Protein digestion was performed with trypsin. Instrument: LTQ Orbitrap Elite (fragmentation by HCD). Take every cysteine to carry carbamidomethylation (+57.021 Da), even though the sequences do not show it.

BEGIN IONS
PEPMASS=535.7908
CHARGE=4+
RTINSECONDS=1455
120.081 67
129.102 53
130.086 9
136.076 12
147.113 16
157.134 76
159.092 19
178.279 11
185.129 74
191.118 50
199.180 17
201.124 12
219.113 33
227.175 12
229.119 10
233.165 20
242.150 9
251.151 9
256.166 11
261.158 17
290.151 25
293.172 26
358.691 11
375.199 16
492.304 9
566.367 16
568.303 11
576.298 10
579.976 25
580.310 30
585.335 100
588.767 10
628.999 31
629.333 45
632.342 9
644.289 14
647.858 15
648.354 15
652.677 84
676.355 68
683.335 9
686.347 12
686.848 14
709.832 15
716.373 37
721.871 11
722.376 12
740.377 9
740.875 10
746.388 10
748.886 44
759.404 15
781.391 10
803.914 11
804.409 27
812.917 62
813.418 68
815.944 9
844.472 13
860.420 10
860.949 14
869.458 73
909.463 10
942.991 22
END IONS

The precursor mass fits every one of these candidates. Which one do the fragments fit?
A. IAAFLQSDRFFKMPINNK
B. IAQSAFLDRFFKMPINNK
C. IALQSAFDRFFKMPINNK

Option A: IAAFLQSDRFFKMPINNK. b and y ion matches: 19 for A, 12 for B and 12 for C.

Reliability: 0.99
Fragment annotation: immonium F at 120.081, y1-H2O at 129.102, y1-NH3 at 130.086, y1 at 147.113, a2 at 157.134, b2 at 185.129, AF-CO internal at 191.118, AF internal at 219.113, LQ internal at 242.150, b3 at 256.166, y2 at 261.158, AAF internal at 290.151, y5++ at 293.172, y6++ at 358.691, y3 at 375.199, y5-NH3 at 568.303, y14+++ at 579.976, y14+++ 13C at 580.310, y5 at 585.335, y15+++ at 628.999, y15+++ 13C at 629.333, y10++ at 647.858, y10++ 13C at 648.354, y16+++ at 652.677, y17+++ at 676.355, y6 at 716.373, y12-NH3++ at 740.377, y12-NH3++ 13C at 740.875, y12++ at 748.886, y13-H2O++ at 803.914, y13-NH3++ at 804.409, y13++ at 812.917, y13++ 13C at 813.418, y7 at 844.472, y14-NH3++ at 860.949, y14++ at 869.458, y15++ at 942.991